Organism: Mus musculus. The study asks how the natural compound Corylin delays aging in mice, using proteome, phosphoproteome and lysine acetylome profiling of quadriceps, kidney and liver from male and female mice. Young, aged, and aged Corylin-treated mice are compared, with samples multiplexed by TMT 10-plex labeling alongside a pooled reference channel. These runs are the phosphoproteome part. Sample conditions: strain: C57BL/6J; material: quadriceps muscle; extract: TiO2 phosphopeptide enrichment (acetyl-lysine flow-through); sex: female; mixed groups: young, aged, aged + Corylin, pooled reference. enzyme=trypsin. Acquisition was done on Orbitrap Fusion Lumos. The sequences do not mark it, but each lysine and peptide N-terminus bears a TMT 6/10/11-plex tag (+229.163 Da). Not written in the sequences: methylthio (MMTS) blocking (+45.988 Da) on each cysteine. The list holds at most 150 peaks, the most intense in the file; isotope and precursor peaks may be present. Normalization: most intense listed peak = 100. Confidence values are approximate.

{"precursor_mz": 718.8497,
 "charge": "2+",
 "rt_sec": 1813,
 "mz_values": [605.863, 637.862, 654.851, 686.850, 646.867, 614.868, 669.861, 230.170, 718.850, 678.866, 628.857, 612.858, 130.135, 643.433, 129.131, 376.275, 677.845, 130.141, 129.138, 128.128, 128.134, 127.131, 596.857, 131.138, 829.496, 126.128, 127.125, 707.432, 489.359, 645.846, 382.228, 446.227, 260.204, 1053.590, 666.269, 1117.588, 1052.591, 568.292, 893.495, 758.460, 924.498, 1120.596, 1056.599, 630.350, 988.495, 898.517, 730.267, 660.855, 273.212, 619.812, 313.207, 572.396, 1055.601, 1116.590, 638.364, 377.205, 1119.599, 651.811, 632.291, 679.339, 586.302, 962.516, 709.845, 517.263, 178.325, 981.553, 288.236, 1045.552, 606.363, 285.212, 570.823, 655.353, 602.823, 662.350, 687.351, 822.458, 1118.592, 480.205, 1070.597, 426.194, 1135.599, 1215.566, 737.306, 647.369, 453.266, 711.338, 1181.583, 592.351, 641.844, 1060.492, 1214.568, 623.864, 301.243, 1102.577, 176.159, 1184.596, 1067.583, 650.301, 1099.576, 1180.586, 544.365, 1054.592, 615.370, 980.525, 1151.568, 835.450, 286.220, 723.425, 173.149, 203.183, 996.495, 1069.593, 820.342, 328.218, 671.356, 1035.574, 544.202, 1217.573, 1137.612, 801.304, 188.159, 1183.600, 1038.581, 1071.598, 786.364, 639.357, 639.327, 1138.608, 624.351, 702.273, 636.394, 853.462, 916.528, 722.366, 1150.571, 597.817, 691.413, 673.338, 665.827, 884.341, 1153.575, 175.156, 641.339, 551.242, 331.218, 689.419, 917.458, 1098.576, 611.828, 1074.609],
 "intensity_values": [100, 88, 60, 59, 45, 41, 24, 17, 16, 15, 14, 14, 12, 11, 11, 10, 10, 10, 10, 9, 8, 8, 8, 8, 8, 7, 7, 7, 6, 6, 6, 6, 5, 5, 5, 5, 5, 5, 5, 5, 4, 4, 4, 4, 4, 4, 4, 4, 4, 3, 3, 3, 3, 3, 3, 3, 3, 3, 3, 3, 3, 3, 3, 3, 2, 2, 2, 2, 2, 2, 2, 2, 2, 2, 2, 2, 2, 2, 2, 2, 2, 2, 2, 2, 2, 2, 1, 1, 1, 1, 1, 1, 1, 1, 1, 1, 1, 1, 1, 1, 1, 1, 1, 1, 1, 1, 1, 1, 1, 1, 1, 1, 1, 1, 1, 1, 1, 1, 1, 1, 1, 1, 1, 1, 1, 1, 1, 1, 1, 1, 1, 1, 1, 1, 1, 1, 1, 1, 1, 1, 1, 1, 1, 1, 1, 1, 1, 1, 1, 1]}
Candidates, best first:
- M(+15.99)S(+79.97)ADAM(+15.99)LK, 90%
Modifications: oxidation on M1, phosphorylation on S2 and oxidation on M6
Calculated mass: 1435.6858 Da
Share of listed intensity explained: 34%
Backbone bonds with an ion: 7 of 7
Organism: Mus musculus
Neutral mass: 1435.685 Da
Peak identities: 126.128 = reporter | 127.125 = reporter | 127.131 = reporter | 128.128 = reporter | 128.134 = reporter | 129.131 = reporter | 129.138 = reporter | 130.135 = reporter | 130.141 = reporter | 131.138 = reporter | 230.170 = whole tag | 376.275 = y1 | 377.205 = b1 | 446.227 = b2-H3PO4 | 480.205 = b2-CH4SO | 489.359 = y2 | 517.263 = b3-H3PO4 | 544.202 = b2 | 551.242 = b3-CH4SO | 572.396 = y3-CH4SO | 632.291 = b4-H3PO4 | 636.394 = y3 | 643.433 = y4-CH4SO | 666.269 = b4-CH4SO | 669.861 = p-H3PO4++ | 686.850 = p-CH4SO++ | 687.351 = p-CH4SO++ M+1 | 689.419 = y4-H2O | 702.273 = a4 | 707.432 = y4 | 709.845 = p-H2O++ | 718.850 = p++ | 730.267 = b4 | 737.306 = b5-CH4SO | 758.460 = y5-CH4SO | 801.304 = b5 | 822.458 = y5 | 829.496 = y6-CH4SO | 884.341 = b6-CH4SO | 893.495 = y6 | 962.516 = y7-H3PO4 | 996.495 = y7-CH4SO | 1060.492 = y7